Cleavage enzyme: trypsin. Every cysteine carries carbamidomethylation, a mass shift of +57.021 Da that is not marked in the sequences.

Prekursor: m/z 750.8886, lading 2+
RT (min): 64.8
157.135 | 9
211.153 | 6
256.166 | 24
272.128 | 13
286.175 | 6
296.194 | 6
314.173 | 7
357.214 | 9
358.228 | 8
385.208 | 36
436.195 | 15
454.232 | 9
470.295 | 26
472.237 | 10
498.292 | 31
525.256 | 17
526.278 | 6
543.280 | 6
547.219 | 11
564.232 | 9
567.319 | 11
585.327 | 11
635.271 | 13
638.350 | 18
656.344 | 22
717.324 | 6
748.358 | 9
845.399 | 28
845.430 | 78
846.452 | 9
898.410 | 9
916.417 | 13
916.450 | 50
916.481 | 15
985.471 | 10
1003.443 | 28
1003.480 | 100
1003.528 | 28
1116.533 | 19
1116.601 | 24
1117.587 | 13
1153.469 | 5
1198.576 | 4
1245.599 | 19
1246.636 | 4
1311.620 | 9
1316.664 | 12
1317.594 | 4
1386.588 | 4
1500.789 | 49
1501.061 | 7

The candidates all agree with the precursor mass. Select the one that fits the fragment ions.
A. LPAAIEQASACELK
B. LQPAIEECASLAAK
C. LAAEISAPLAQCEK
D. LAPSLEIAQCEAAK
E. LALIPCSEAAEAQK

Best fit: C

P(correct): 99%
Fragment assignments:
- 157.135: a2
- 256.166: b3
- 314.173: AEI internal
- 357.214: a4
- 385.208: b4
- 470.295: a5
- 498.292: b5
- 547.219: y4-NH3
- 567.319: b6-H2O
- 585.327: b6
- 635.271: y5
- 638.350: b7-H2O
- 748.358: y6
- 845.430: y7
- 916.450: y8
- 985.471: y9-H2O
- 1003.480: y9
- 1245.599: y11
- 1316.664: y12